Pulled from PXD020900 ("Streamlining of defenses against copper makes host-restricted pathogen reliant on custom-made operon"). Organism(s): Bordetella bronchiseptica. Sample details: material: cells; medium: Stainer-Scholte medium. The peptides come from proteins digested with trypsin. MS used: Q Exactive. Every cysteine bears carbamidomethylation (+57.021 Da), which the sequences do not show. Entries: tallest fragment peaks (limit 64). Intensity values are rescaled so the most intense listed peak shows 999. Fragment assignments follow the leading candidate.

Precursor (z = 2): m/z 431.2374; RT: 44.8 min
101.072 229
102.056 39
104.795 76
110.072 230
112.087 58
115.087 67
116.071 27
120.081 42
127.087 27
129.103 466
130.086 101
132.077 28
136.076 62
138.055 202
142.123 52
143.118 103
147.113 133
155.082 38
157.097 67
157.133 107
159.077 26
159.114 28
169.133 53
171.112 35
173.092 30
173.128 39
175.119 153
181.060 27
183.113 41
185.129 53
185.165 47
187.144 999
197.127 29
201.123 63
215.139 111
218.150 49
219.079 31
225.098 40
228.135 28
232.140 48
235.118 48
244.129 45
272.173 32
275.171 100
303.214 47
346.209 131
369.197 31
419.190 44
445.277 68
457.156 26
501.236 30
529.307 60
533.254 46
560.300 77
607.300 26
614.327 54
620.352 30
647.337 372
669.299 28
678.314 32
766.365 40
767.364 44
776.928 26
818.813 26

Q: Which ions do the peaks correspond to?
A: 147.113 -> y1 +K | 218.150 -> y2 +A | 275.171 -> y3 +G | 346.209 -> y4 +A | 445.277 -> y5 +V | 560.300 -> y6 +D | 647.337 -> y7 +S | 215.139 -> b2 +TL | 129.103 -> y1-H2O | 130.086 -> y1-NH3 | 201.123 -> y2-NH3 | 197.127 -> b2-H2O | 187.144 -> a2 | 143.118 -> internal-VA-CO | 171.112 -> internal-VA | 228.135 -> internal-VAG

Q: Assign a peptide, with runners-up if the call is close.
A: TLSDVAGAK
Confidence: very high, 99%

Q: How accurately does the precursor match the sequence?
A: We calculate m/z 431.2374, so the error is -0.1 ppm.

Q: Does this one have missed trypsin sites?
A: There are none.